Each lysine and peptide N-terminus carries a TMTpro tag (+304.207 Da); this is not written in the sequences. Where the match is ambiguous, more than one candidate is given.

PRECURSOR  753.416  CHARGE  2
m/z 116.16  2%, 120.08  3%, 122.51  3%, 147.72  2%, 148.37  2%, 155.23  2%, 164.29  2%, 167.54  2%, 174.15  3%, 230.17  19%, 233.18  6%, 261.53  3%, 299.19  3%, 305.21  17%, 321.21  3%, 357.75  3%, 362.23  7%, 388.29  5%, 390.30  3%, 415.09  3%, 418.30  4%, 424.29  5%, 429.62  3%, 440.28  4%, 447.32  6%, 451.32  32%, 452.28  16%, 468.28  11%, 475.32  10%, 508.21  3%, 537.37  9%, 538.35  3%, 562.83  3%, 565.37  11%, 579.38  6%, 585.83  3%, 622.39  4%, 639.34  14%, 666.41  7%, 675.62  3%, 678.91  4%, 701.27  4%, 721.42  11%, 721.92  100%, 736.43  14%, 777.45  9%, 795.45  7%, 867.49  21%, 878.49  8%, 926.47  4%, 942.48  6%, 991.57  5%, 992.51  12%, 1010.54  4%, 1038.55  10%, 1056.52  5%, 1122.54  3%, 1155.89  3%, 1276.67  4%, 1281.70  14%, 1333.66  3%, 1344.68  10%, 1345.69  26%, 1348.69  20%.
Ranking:
1. YGNPW(kyn)EK, 0.90
Calculated monoisotopic mass: 1504.8171 Da
Intensity explained: 20%
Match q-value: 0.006
Precursor neutral mass: 1504.817 Da
Annotation:
intact tag	305.21
a1	440.28
y1	451.32
b1	468.28
b3	639.34
y4	867.49
b5	926.47
y6	1038.55

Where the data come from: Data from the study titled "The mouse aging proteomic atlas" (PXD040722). Derived from Mus musculus. Conditions of this sample: strain: C57BL/6J; genotype: wild type; mixed in run: ages 6, 15, 24 and 30 months. The digest was prepared with trypsin. Acquisition instrument: Orbitrap Fusion Lumos.